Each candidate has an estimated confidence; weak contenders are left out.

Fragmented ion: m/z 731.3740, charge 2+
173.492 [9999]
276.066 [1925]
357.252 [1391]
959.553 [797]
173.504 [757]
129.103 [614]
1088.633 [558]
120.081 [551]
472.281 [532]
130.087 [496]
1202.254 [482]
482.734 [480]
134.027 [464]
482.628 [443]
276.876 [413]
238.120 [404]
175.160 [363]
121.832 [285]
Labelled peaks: 357.252 is y3 +PLK | 472.281 is y4 +D | 959.553 is y8 | 276.066 is b2 +C(+58.01)N | 129.103 is y1-18 | 130.087 is y1-17 | 134.027 is a1 | 120.081 is F immonium
Ranking: {"C(+58.01)NVQFNLLDPLK": 0.90}
Molecular formula: C65H104N16O20S; Monoisotopic mass: 1460.7334 Da; Explained intensity: 32%; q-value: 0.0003; Species: Homo sapiens; Residues whose order the peaks leave open: C1-N2, V3-Q4, F5-L8, P10-K12

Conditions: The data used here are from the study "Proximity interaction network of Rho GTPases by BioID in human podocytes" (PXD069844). The sample was sourced from Homo sapiens. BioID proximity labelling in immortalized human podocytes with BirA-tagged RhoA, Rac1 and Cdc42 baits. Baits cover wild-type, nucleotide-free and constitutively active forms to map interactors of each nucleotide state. Conditions of this sample: material: immortalized podocytes, streptavidin pulldown; treatment: BioID bait Rac1; genotype: wild type. Digestion enzyme: trypsin. Measured on Orbitrap Fusion.